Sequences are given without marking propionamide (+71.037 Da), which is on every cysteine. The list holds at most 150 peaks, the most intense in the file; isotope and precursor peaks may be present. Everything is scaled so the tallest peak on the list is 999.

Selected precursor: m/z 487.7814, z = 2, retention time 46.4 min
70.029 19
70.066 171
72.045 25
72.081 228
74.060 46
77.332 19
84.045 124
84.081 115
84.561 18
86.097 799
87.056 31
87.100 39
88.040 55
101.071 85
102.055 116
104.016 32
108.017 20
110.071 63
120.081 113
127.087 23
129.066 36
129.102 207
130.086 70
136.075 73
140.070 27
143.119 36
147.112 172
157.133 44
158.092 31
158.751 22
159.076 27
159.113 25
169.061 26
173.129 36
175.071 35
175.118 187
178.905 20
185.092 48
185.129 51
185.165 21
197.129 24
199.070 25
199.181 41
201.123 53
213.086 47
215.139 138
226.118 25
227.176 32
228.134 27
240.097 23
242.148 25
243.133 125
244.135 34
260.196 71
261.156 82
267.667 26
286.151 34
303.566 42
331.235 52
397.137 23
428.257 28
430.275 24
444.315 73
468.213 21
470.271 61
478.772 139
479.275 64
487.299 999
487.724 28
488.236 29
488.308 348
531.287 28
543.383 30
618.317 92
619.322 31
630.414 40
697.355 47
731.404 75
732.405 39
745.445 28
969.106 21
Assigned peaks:
m/z 72.081: imm. V
m/z 74.060: imm. T
m/z 84.045: imm. Q-NH3
m/z 84.081: imm. K-NH3
m/z 86.097: imm. L/I
m/z 87.100: imm. L/I 13C
m/z 88.040: imm. D
m/z 101.071: a1
m/z 129.102: y1-H2O
m/z 130.086: y1-NH3
m/z 147.112: y1
m/z 213.086: b2-NH3
m/z 260.196: y2
m/z 331.235: y3
m/z 444.315: y4
m/z 478.772: precursor-H2O 2+
m/z 479.275: precursor-H2O 2+ 13C
m/z 543.383: y5
m/z 630.414: y6
m/z 697.355: b7-H2O
m/z 745.445: y7
Interpretation: QTDSVLALK
Confidence: secure, 99%
Monoisotopic mass: 973.5444 Da
Precursor mass error: +3.9 ppm
Explained intensity: 39%
Bond coverage: 7 of 8
Protein match: Conserved oligomeric Golgi complex subunit 3 (COG3, E1BGA6)
Position in protein: 40-48
Protein's organism: Bos taurus
Precursor neutral mass: 973.548 Da

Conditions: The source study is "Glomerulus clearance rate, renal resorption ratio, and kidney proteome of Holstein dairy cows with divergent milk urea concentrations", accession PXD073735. Sample source (organism): Bos taurus. The study asks why Holstein dairy cows with high milk urea concentrations have lower renal clearance of urea, uric acid and creatinine. It compares renal clearance and the kidney cortex and medulla proteome of 9 high-milk-urea cows with 9 low-milk-urea cows kept on the same diet. The proteins had been digested by trypsin. The experiment used Q Exactive HF as its mass spectrometer.